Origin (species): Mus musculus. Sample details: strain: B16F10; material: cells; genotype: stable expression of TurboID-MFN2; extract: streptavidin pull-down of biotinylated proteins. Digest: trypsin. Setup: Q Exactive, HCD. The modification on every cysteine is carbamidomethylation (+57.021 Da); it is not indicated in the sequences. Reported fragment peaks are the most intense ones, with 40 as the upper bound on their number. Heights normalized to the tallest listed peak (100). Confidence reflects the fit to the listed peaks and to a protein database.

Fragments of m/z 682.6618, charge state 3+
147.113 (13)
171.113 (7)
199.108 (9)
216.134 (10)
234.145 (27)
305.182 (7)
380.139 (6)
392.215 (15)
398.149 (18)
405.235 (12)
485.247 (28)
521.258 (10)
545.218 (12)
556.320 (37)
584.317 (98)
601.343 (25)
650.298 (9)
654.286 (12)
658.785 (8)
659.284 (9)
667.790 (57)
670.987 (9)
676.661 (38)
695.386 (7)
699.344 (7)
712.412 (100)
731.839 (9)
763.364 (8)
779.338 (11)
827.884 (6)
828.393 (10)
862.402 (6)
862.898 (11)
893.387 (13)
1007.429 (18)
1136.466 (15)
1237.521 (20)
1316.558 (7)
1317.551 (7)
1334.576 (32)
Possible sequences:
1. RDAAAVKPTENNEEESASK	confident, 99%
PTMs: none
Monoisotopic mass: 2044.9661 Da
Precursor mass error: -1.3 ppm
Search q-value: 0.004
Organism: Mus musculus
Observed mass: 2044.964 Da
Cleavage: one end was not made by the enzyme
Order not shown by the fragments: R1-A5
What each peak is:
  147.11 y(1)
  171.11 internal-AV
  199.11 internal-PT
  216.13 y(2)-H2O
  234.15 y(2)
  305.18 y(3)
  392.22 y(4)
  405.24 b(8)++
  485.25 b(5)
  521.26 y(5)
  556.32 a(6)
  584.32 b(6)
  650.30 y(6)
  658.79 y(12)-H2O++
  659.28 y(12)-H2O++ 13C
  667.79 y(12)++
  676.66 precursor-H2O+++
  695.39 b(7)-NH3
  712.41 b(7)
  731.84 y(13)++
  763.36 b(14)++
  779.34 y(7)
  827.88 b(15)++
  828.39 b(15)++ 13C
  862.40 b(16)-H2O++
  862.90 b(16)-NH3++
  893.39 y(8)
  1007.43 y(9)
  1136.47 y(10)
  1237.52 y(11)
  1316.56 y(12)-H2O
  1317.55 y(12)-NH3
  1334.58 y(12)